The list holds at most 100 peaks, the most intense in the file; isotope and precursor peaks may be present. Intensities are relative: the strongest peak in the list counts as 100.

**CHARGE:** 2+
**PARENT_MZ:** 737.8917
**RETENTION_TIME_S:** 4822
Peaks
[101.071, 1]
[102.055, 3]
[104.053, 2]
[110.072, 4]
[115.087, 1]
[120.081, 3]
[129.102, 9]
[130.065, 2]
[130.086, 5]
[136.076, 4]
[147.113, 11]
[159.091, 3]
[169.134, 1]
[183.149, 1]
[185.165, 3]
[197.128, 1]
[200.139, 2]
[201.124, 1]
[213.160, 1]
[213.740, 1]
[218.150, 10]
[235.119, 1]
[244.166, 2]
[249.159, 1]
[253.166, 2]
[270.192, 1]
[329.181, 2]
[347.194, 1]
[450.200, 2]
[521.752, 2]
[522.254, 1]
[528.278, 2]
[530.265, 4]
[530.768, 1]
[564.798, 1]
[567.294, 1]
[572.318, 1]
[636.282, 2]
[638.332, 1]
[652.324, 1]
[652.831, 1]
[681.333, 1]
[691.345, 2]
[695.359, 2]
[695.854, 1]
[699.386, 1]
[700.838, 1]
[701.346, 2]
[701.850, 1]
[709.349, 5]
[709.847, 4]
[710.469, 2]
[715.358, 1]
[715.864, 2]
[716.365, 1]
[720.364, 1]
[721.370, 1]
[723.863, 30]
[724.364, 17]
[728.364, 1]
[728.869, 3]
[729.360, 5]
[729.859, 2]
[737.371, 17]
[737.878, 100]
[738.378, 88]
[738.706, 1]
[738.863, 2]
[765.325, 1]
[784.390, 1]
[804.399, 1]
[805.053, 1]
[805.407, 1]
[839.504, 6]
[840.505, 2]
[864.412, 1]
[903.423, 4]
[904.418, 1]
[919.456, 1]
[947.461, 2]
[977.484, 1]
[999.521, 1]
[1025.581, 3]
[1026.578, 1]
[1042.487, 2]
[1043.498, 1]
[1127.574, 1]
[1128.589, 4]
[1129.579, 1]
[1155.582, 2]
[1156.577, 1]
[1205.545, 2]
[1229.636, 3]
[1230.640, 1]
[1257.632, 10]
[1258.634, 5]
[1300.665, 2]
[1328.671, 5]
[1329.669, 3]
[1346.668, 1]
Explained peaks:
y1: 147.11
y2: 218.15
y3: 347.19
y4: 450.20
y5: 636.28
y6: 765.33
y8: 977.48
y9^2: 567.29
b2: 213.16
b7: 839.50
b8: 1025.58
b9: 1128.59
b9^2: 564.80
b10: 1257.63
b11: 1328.67
y1-H2O: 129.10
y1-NH3: 130.09
y2-H2O: 200.14
y2-NH3: 201.12
y3-H2O: 329.18
a2: 185.17
a10: 1229.64
imm(E): 102.06
imm(W): 159.09
b7+i: 840.51
b8+i: 1026.58
a10+i: 1230.64
b10+i: 1258.63
b11+i: 1329.67
Candidates, best first:
1. LVERLVEWCEAK (very high)
Modifications: none | Calculated mass: 1473.7650 Da | Precursor error: +2.6 ppm | Explained intensity: 22% | Backbone bonds with an ion: 9 of 11 | Residues the ladder does not order: L1-V2, L5-V6

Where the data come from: Biological source: Mus musculus. Cleavage enzyme: trypsin. Fragmentation by HCD; spectra measured on Q Exactive HF.